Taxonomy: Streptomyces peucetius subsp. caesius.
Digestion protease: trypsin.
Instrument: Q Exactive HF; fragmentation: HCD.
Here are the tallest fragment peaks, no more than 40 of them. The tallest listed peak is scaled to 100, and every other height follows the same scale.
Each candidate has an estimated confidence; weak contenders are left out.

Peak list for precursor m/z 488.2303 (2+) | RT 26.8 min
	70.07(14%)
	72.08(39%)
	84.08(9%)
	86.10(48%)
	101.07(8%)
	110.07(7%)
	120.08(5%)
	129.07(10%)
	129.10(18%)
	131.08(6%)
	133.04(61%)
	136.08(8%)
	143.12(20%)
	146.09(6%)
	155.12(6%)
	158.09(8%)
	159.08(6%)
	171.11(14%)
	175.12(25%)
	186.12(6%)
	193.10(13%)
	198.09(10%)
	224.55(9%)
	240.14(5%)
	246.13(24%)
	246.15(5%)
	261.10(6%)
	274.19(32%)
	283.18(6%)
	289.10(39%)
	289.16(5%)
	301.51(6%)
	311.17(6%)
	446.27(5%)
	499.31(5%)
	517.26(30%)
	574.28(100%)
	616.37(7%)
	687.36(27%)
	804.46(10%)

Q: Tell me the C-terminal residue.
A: It is arginine (R).

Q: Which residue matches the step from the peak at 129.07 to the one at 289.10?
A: Taking the difference yields 160.03, in agreement with cysteine (C) with carbamidomethylation, residue mass 160.03.

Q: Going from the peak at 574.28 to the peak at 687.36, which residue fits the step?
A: The residue mass of leucine or isoleucine (L/I) is 113.08, which matches the gap of 113.08.

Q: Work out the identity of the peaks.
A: 175.12 is y1 +R, 289.16 is y3 +GG, 517.26 is y5 +PM, 574.28 is y6 +G, 687.36 is y7 +I, 129.07 is b2 +GA, 289.10 is b3 +C(+57.02), 158.09 is y1-17, 101.07 is a2, 261.10 is a3, 143.12 is int. IG-28, 171.11 is int. IG, 70.07 is Imm-P, 86.10 is Imm-L/I, 133.04 is Imm-C(cam)

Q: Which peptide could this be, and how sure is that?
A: {"GAC(+57.02)IGPMGGR": 0.99}

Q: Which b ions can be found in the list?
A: b2 and b3.

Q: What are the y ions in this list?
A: y1, y3, y5, y6 and y7.

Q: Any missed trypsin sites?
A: Zero missed sites.

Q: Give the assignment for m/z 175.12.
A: m/z 175.12 is y1: the last residue (R), charge 1+.